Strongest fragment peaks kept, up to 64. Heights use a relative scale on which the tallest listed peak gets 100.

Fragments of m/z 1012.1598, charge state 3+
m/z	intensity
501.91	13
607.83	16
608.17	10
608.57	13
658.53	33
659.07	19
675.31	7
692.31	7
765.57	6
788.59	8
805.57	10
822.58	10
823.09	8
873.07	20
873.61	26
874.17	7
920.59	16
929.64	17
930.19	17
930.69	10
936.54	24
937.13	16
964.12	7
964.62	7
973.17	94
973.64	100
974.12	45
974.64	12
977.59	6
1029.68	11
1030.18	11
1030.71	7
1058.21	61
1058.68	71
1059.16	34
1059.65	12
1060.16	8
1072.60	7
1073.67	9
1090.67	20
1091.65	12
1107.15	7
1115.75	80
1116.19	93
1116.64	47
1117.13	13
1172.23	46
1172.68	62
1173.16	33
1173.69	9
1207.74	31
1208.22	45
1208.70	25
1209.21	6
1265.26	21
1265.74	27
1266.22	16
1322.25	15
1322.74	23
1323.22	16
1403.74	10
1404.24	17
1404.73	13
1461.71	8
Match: IDYNDALDGISLTNTITPDGLGRDEAER, probability 99%
Share of listed intensity explained: 37%
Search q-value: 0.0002
Protein: Formate acetyltransferase (Blon_1715, B7GSW1)
Taxon: Bifidobacterium longum
Order not fixed by the main ion series: I1-D2, Y3-N4, T15-I16, P18-D19, G20-R28
Identified fragments:
mz,ion
501.91,y9++
607.83,y11++
658.53,y12++
765.57,y14++
822.58,y15++
873.07,y16++
929.64,y17++
973.17,y18++
1029.68,y19++
1058.21,y20++
1115.75,y21++
1172.23,y22++
1207.74,y23++
1265.26,y24++
1403.74,y26++
692.31,b6+
977.59,b9+
1090.67,b10+
964.12,y18-H2O++
675.31,b6-NH3+
1072.60,b10-H2O+
805.57,b7+ or y23+++
920.59,b8+ or y17-H2O++
1091.65,b10+ 13C

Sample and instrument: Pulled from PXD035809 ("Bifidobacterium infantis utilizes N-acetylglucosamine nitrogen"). The study covers Bifidobacterium longum subsp. infantis and Bifidobacterium longum subsp. infantis ATCC 15697 = JCM 1222 = DSM 20088. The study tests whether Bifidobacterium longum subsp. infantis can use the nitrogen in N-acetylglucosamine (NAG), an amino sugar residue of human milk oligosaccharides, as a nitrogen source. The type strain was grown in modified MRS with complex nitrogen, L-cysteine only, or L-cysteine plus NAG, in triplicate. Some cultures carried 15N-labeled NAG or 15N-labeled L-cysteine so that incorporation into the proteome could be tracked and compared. Sample conditions: strain: ATCC 15697 (UMA 272); material: cells; medium: modified MRS with L-cysteine 0.03% only; time: mid-exponential phase. The protein sample was treated with trypsin for digestion. MS used: Orbitrap Fusion. The fragment scans are low resolution (about ±0.5 m/z).